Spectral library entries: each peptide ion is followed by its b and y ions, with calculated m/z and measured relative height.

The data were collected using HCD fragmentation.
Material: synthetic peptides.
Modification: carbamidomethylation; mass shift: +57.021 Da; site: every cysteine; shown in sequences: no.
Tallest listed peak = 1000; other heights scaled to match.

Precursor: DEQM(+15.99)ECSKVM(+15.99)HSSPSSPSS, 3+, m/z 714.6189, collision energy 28
290.13 1000 "y3", 926.86 906 "b16^2", 106.05 308 "y1", 883.34 257 "b15^2", 791.30 217 "b13^2", 193.08 215 "y2", 245.08 176 "b2", 1019.41 139 "y10", 747.79 129 "b12^2", 520.17 121 "b4"
377.17 108 "y4"

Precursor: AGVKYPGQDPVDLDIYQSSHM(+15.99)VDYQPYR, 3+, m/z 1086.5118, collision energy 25
519.29 1000 "b5", 1370.12 528 "y23^2", 356.23 326 "b4", 726.36 281 "y5", 1171.54 199 "y19^2", 435.24 171 "y3", 916.45 151 "b9", 1451.65 80 "y24^2", 901.91 76 "y14^2", 728.36 75 "b14^2"
841.38 72 "y6", 228.13 67 "b3", 1398.61 66 "y11", 175.12 65 "y1", 616.35 54 "b6", 940.45 53 "y7", 1689.73 47 "y13", 1455.71 46 "b14", 1015.97 45 "y16^2", 801.43 44 "b8"
563.29 39 "y4", 699.81 39 "y11^2", 1526.67 38 "y12", 1321.59 35 "y22^2"

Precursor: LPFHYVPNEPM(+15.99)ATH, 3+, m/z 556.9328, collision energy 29
572.25 1000 "y5", 757.40 777 "b6", 286.63 752 "y5^2", 456.70 499 "y8^2", 658.33 288 "b5", 156.08 243 "y1", 328.16 161 "y3", 968.50 160 "b8", 912.39 141 "y8", 475.20 136 "y4"
495.27 136 "b4", 257.12 101 "y2", 815.34 92 "y7", 1097.54 90 "b9", 379.21 81 "b6^2", 701.29 72 "y6", 427.73 71 "b7^2", 549.27 64 "b9^2", 484.75 63 "b8^2", 329.67 55 "b5^2"
211.14 37 "b2", 778.35 29 "y13^2", 656.29 27 "y11^2", 506.23 10 "y9^2", 1011.46 10 "y9", 238.10 10 "y4^2", 358.21 8 "b3", 1174.52 7 "y10", 854.46 5 "b7", 408.17 4 "y7^2"

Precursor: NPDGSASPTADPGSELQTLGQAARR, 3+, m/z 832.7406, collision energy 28
742.40 1000 "y14^2", 934.48 822 "y18^2", 978.00 392 "y19^2", 1013.52 197 "y20^2", 1085.55 148 "y22^2", 212.10 91 "b2", 1057.04 89 "y21^2", 629.25 72 "b7", 1143.06 68 "y23^2", 542.22 62 "b6"
885.96 61 "y17^2", 799.92 58 "y15^2", 175.12 57 "y1", 471.18 50 "b5", 384.15 45 "b4", 835.43 42 "y16^2", 327.13 25 "b3"

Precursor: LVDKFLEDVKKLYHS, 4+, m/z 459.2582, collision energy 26
574.31 1000 "y14^3", 541.29 997 "y13^3", 437.76 306 "y7^2", 689.87 188 "y11^2", 502.95 121 "y12^3", 559.80 103 "y9^2", 213.16 103 "b2", 616.34 94 "y10^2", 495.27 58 "y8^2", 647.35 50 "y5"
753.92 35 "y12^2", 811.43 32 "y13^2", 519.26 32 "y4", 388.23 29 "y6^2", 243.11 27 "y2", 576.99 24 "b14^3", 603.35 24 "b5", 324.18 22 "y5^2", 406.17 18 "y3", 106.05 16 "y1"
480.76 15 "b8^2", 775.45 13 "y6", 460.25 13 "y11^3", 456.28 8 "b4", 530.29 8 "b9^2", 411.23 7 "y10^3", 716.43 6 "b6", 292.18 6 "y7^3", 960.50 5 "b8", 328.19 5 "b3"
658.38 5 "b11^2", 989.54 4 "y8", 358.72 4 "b6^2", 373.53 4 "y9^3", 330.52 4 "y8^3", 439.26 3 "b11^3", 423.24 3 "b7^2"

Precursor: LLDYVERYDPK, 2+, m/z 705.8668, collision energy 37
244.17 1000 "y2", 1167.57 513 "b9", 147.11 439 "y1", 342.20 159 "b3", 1184.56 119 "y9", 227.18 90 "b2", 1069.53 88 "y8", 889.48 48 "b7", 906.47 45 "y7", 807.40 39 "y6"
505.27 38 "b4", 678.36 35 "y5", 1052.54 24 "b8", 649.32 24 "y10^2", 1297.64 21 "y10", 733.38 15 "b6"

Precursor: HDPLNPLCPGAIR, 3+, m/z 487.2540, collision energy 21
513.31 1000 "y5", 577.27 945 "b5", 673.35 928 "y6", 337.67 616 "b6^2", 787.41 254 "b7", 257.16 241 "y5^2", 394.21 203 "b7^2", 442.24 161 "y8^2", 337.18 130 "y6^2", 289.14 94 "b5^2"
474.22 82 "b8^2", 463.23 67 "b4", 947.44 40 "b8", 883.48 39 "y8", 786.43 37 "y7"

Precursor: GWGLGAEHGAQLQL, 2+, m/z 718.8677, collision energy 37
244.11 1000 "b2", 301.13 851 "b3", 1064.49 669 "b11", 936.43 317 "b10", 260.16 262 "y2", 1023.52 218 "y10", 808.37 206 "b8", 1177.57 180 "b12", 865.40 164 "b9", 132.10 161 "y1"
1193.63 157 "y12", 653.32 106 "b13^2", 766.42 79 "y7", 542.27 63 "b6"

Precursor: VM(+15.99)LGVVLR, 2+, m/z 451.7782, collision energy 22
656.45 1000 "y6", 247.11 567 "b2", 543.36 448 "y5", 402.24 257 "y7^2", 360.20 128 "b3", 387.27 95 "y3", 803.48 93 "y7", 486.34 52 "y4", 417.22 37 "b4", 288.20 32 "y2"
516.29 30 "b5", 175.12 29 "y1", 615.35 13 "b6", 728.44 7 "b7", 328.73 3 "y6^2"

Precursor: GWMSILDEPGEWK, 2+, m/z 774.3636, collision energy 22
973.46 1000 "y8", 860.38 607 "y7", 244.11 513 "b2", 1173.58 439 "y10", 616.31 396 "y5", 652.81 249 "y11^2", 375.15 221 "b3", 575.26 208 "b5", 1086.55 204 "y9", 745.35 194 "y6"
333.19 191 "y2", 462.18 166 "b4", 1304.62 148 "y11", 688.35 143 "b6", 932.42 105 "b8", 1215.54 72 "b11", 803.38 67 "b7", 147.11 60 "y1", 1401.61 22 "b12", 519.26 18 "y4"
745.85 17 "y12^2", 543.78 13 "y9^2", 587.29 12 "y10^2"